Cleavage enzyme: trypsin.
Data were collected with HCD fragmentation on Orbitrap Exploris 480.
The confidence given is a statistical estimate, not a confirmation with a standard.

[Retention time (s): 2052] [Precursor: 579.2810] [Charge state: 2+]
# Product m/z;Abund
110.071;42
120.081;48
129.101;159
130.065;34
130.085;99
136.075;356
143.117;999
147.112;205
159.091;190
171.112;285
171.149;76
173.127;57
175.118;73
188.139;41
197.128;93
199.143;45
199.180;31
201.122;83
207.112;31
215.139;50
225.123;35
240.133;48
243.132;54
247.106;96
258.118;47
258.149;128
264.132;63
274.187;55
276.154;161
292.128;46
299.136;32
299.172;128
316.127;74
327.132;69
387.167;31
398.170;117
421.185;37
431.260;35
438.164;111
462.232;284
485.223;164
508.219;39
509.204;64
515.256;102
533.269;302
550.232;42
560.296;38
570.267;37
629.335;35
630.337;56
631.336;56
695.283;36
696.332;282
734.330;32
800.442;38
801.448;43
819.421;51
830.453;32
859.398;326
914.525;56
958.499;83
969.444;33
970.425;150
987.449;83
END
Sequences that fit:
1. GLQYYAWEK (very strong)
Formula: C56H76N12O15 | Calculated monoisotopic mass: 1156.5553 Da | Share of listed intensity explained: 70% | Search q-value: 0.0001 | Observed mass: 1156.547 Da
Annotated peaks: a2 (143.117), Imm-Y (136.075), y6 (859.398), y4 (533.269), b2 (171.112), b4 (462.232), b6 (696.332), y1 (147.112), Imm-W (159.091), y7-H2O^2 (485.223), y2 (276.154), y1-H2O (129.101), y7-NH3 (970.425), b3 (299.172), internal YYA (398.170), y4-H2O (515.256), y1-NH3 (130.085), y7 (987.449), internal WE (316.127), internal YY (327.132), internal QY-CO (264.132), internal QY (292.128), internal YAW (421.185), y7-H2O (969.444), internal YY-CO (299.136), internal AWE (387.167)